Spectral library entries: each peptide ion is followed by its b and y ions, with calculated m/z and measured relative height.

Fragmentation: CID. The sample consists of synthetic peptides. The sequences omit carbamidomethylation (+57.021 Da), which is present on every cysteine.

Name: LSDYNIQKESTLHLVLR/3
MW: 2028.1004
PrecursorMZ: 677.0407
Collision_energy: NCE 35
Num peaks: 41
201.123 64 b2
288.203 97 y2
316.150 164 b3
319.211 241 y5++
375.753 52 y6++
387.271 242 y3
426.277 79 y7++
469.793 299 y8++
479.214 74 b4
481.751 45 b8++
500.355 476 y4
534.314 249 y9++
546.272 172 b9++
589.788 180 b10++
593.257 161 b5
598.362 306 y10++
637.414 999 y5
640.312 252 b11++
662.391 622 y11++
706.341 105 b6
718.933 398 y12++
750.498 223 y6
765.383 334 b13++
775.954 640 y13++
821.925 163 b14++
834.399 88 b7
851.546 158 y7
857.486 551 y14++
871.460 129 b15++
914.999 667 y15++
928.002 640 b16++
938.578 344 y8
958.515 773 y16++
962.494 64 b8
1067.621 179 y9
1091.537 118 b9
1178.569 167 b10
1195.716 62 y10
1279.616 30 b11
1323.774 15 y11
1392.701 39 b12

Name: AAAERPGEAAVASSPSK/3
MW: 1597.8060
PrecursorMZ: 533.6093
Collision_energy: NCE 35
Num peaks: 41
214.119 11 b3
234.145 4 y2
250.135 2 b5++
288.653 11 y6++
298.661 1 b6++
327.172 2 b7++
331.198 39 y3
338.187 103 y7++
343.161 10 b4
373.706 27 y8++
391.693 38 b8++
409.224 11 y9++
418.230 164 y4
427.212 166 b9++
462.730 782 b10++
499.262 40 b5
505.262 334 y5
547.783 378 b12++
550.783 37 y12++
576.299 605 y6
591.299 284 b13++
596.315 4 b6
628.833 48 y13++
634.815 31 b14++
653.337 6 b7
675.367 273 y7
683.341 16 b15++
693.355 162 y14++
726.857 17 b16++
728.873 999 y15++
746.404 51 y8
764.392 47 y16++
782.379 41 b8
817.441 14 y9
853.416 56 b9
924.453 178 b10
946.484 1 y10
1003.505 1 y11
1023.522 8 b11
1094.559 1 b12
1100.558 2 y12

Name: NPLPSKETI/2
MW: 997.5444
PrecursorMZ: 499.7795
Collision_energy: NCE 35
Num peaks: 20
212.103 159 b2
233.150 22 y2
289.163 1 y5++
319.187 2 b6++
325.187 421 b3
337.690 87 y6++
362.192 4 y3
383.708 3 b7++
394.232 250 y7++
422.240 7 b4
434.232 98 b8++
442.758 93 y8++
509.272 5 b5
577.319 27 y5
637.367 7 b6
674.372 999 y6
766.409 27 b7
787.456 61 y7
867.457 80 b8
884.509 2 y8

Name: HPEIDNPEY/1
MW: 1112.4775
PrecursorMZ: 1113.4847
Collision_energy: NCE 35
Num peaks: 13
311.124 1 y2
364.162 12 b3
408.177 189 y3
477.246 51 b4
522.219 70 y4
592.273 209 b5
637.246 19 y5
706.315 443 b6
750.330 135 y6
803.368 32 b7
879.373 309 y7
932.411 289 b8
976.426 999 y8

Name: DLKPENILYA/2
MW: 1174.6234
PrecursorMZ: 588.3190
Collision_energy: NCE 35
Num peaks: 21
229.118 22 b2
253.118 317 y2
292.158 1 b5++
349.179 1 b6++
357.213 257 b3
366.202 56 y3
405.721 23 b7++
454.266 17 b4
462.263 239 b8++
474.263 3 y8++
479.286 18 y4
543.795 999 b9++
583.309 1 b5
593.329 1 y5
697.352 23 b6
722.372 1 y6
810.436 183 b7
819.425 132 y7
923.520 885 b8
947.520 65 y8
1086.583 7 b9

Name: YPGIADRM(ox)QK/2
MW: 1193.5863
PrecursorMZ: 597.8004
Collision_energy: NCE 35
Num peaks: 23
261.123 66 b2
275.171 13 y2
318.145 95 b3
382.690 31 y6++
387.201 7 b7++
422.207 44 y3
431.229 146 b4
439.232 44 y7++
460.718 9 b8++
467.742 790 y8++
502.266 187 b5
516.269 999 y9++
524.748 151 b9++
578.308 449 y4
617.293 371 b6
693.335 156 y5
764.372 464 y6
773.394 53 b7
877.456 68 y7
920.429 41 b8
934.477 253 y8
1031.530 23 y9
1048.488 92 b9